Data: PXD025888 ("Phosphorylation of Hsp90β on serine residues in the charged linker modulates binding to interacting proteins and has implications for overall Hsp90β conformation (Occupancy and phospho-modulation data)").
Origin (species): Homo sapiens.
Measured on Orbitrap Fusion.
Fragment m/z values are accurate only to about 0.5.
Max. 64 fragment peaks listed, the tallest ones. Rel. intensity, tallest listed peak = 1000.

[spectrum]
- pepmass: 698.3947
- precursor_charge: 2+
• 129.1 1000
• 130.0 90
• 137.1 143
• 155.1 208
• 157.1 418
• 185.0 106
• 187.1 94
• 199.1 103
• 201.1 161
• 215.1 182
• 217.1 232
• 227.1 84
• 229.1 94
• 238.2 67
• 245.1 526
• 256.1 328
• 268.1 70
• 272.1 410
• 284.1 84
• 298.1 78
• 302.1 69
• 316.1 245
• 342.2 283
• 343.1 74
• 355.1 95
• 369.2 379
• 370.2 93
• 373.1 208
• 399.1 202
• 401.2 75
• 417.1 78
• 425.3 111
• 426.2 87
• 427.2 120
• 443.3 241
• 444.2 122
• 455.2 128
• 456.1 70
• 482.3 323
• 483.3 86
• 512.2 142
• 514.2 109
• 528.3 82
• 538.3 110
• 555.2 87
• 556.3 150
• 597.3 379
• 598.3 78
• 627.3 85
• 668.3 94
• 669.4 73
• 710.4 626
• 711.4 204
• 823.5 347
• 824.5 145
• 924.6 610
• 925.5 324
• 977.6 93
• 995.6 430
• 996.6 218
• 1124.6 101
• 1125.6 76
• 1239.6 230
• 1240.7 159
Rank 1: GVDEATIIDILTK(+8) (prob. 99%)
Mods: a heavy SILAC label on K13; Chemical formula: C55[13C]6H106N12[15N]2O22; Precursor mass error: +0.0 ppm; Intensity explained: 63%; Backbone bonds with an ion: 11 of 12; From protein: Annexin A1 (ANXA1, P04083); Species: Homo sapiens; Order not shown by the fragments: G1-V2
Peak labels: {"y1 +K(+8)": 155.1, "y2 +T": 256.1, "y3 +L": 369.2, "y4 +I": 482.3, "y5 +D": 597.3, "y6 +I": 710.4, "y7 +I": 823.5, "y8 +T": 924.6, "y9 +A": 995.6, "y10 +E": 1124.6, "y11 +D": 1239.6, "b2 +GV": 157.1, "b3 +D": 272.1, "b4 +E": 401.2, "y1-18": 137.1, "y2-18": 238.2, "y9-18": 977.6, "b6-18": 555.2, "b7-18": 668.3, "a2": 129.1, "a4": 373.1, "y3 isotope": 370.2, "y4 isotope": 483.3, "y5 isotope": 598.3, "y6 isotope": 711.4, "y7 isotope": 824.5, "y8 isotope": 925.5, "y9 isotope": 996.6, "y10 isotope": 1125.6, "y11 isotope": 1240.7}